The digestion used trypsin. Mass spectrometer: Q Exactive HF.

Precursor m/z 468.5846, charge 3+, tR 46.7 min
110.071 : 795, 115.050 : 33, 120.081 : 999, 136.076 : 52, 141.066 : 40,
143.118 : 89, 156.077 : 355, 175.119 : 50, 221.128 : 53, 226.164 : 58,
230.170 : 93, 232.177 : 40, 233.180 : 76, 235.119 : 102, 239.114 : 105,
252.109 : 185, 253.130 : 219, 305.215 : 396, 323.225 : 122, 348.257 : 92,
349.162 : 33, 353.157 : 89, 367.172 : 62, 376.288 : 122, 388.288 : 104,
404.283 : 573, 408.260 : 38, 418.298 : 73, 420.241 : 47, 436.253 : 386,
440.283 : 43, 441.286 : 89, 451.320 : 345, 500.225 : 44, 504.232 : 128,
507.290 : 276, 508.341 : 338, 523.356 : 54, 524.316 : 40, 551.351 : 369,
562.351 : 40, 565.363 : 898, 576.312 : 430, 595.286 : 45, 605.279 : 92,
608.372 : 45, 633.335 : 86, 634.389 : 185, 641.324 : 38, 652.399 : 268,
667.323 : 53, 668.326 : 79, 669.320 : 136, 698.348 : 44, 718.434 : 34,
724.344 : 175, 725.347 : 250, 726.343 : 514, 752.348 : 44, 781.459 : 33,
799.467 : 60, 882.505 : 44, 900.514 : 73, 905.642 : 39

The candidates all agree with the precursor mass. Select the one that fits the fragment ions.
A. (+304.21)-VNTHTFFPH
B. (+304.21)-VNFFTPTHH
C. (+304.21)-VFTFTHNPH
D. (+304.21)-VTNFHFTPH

Candidate C, (+304.21)-VFTFTHNPH. Matches (b and y ions) = 4 for A, 2 for B, 12 for C and 4 for D.

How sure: very strong
Peak assignments:
| m/z | ion |
|---|---|
| 110.071 | imm(H) |
| 120.081 | imm(F) |
| 156.077 | y1 |
| 235.119 | y2-H2O |
| 239.114 | int. TH |
| 252.109 | int. HN |
| 253.130 | y2 |
| 305.215 | tag ion |
| 349.162 | y3-H2O |
| 353.157 | int. THN |
| 367.172 | y3 |
| 376.288 | a1 |
| 404.283 | b1 |
| 500.225 | int. FTHN |
| 504.232 | y4 |
| 523.356 | a2 |
| 551.351 | b2 |
| 576.312 | b7²⁺ |
| 605.279 | y5 |
| 634.389 | b3-H2O |
| 652.399 | b3 |
| 752.348 | y6 |
| 781.459 | b4-H2O |
| 799.467 | b4 |
| 882.505 | b5-H2O |
| 900.514 | b5 |